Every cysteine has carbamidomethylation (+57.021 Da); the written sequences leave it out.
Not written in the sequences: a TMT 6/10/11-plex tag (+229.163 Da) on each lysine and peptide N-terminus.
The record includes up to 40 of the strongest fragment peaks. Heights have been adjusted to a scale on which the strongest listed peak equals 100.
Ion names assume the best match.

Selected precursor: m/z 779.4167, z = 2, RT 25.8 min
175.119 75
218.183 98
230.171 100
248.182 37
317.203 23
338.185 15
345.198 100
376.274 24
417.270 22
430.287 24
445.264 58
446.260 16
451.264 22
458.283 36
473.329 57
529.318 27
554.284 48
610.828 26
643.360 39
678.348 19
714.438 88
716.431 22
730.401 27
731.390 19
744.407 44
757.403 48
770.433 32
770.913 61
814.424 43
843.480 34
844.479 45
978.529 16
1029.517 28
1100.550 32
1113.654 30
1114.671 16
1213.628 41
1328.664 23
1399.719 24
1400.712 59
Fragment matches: {"y_1 +R": 175.12, "y_2 +Y": 338.19, "y_3 +L": 451.26, "y_6 +PHE": 814.42, "y_8 +NT": 1029.52, "y_9 +A": 1100.55, "y_10 +I": 1213.63, "b_1 +D": 345.20, "b_2 +I": 458.28, "b_3 +A": 529.32, "b_4 +N": 643.36, "b_5 +T": 744.41, "b_7 +PH": 978.53, "b_8^2 +E": 554.28, "b_9^2 +L": 610.83, "a_1": 317.20, "a_2": 430.29, "parent-17^2": 770.91, "whole tag": 230.17}
Putative IDs:
* DIANTPHELYR (confidence 99%)
PTMs: only the fixed ones
Mass error: +2.5 ppm
Intensity explained: 50%
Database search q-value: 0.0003
Protein match: Collagen alpha-2(VI) chain (Col6a2, A6JKC0)
Organism: Rattus norvegicus
Residues the ladder does not order: P6-H7

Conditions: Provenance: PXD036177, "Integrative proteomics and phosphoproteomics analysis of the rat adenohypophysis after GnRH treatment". This sample is of Rattus norvegicus origin. Adenohypophysis lysed in 8 M urea, reduced, alkylated, trypsin digested, TMT labelled, high-pH reverse-phase fractionated, IMAC phosphopeptide enrichment; EASY-nLC 1200 nanoLC coupled to Q Exactive HF-X, DDA, MaxQuant. Experimental condition: material: adenohypophysis; multiplexed conditions: negative control and GnRH (gonadorelin) treated. Proteins were subjected to digestion with trypsin. The fragmentation method was HCD.